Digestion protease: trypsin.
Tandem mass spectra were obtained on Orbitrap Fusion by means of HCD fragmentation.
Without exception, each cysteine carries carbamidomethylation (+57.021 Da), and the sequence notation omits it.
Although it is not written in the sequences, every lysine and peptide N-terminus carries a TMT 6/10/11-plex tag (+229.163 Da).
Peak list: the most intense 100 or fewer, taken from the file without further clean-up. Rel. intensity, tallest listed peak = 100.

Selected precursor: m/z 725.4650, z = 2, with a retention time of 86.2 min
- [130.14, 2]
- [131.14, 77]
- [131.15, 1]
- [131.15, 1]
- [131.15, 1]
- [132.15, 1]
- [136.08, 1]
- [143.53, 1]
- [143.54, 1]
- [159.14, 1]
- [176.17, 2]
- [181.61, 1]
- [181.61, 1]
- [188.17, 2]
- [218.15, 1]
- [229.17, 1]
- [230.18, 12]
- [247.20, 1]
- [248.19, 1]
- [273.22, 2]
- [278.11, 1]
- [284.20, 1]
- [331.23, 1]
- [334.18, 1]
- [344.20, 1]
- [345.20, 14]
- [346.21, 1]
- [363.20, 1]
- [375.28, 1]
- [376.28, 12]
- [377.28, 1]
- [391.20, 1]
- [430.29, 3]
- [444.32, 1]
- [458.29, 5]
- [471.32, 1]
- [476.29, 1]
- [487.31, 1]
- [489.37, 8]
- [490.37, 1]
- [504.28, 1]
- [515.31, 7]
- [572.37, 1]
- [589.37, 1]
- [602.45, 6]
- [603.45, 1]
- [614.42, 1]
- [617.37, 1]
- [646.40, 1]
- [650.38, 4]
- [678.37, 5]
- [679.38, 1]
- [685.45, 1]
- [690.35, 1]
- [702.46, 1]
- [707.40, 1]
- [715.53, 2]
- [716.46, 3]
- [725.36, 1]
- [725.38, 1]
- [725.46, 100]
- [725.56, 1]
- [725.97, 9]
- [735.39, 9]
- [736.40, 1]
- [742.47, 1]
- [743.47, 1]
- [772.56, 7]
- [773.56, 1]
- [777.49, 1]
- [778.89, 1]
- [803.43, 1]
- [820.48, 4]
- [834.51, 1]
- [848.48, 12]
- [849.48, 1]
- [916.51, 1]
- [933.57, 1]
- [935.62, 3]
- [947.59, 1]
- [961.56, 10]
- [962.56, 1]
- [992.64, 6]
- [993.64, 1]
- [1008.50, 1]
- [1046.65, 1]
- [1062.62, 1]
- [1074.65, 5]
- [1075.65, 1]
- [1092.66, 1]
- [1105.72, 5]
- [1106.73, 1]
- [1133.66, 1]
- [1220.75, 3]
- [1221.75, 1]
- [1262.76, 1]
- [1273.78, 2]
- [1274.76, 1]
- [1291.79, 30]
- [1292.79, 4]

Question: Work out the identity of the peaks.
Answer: 376.28 y1, 489.37 y2, 602.45 y3, 715.53 y4, 772.56 y5, 935.62 y6, 992.64 y7, 1105.72 y8, 345.20 b1, 458.29 b2, 515.31 b3, 678.37 b4, 735.39 b5, 848.48 b6, 961.56 b7, 1074.65 b8, 430.29 a2, 487.31 a3, 650.38 a4, 707.40 a5, 820.48 a6, 933.57 a7, 1046.65 a8, 716.46 p-18^2+, 725.46 p^2+, 278.11 internal GYG, 284.20 internal GLL, 334.18 internal LGY, 136.08 imm(Y), 130.14 reporter, 131.14 reporter, 131.15 reporter, 131.15 reporter, 131.15 reporter, 346.21 b1 13C, 377.28 y1 13C, 490.37 y2 13C, 603.45 y3 13C, 679.38 b4 13C, 725.97 p^2+ 13C, 736.40 b5 13C, 773.56 y5 13C, 849.48 b6 13C, 962.56 b7 13C, 993.64 y7 13C, 1075.65 b8 13C, 1106.73 y8 13C

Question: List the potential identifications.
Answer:
- DLGYGLLLK: 99%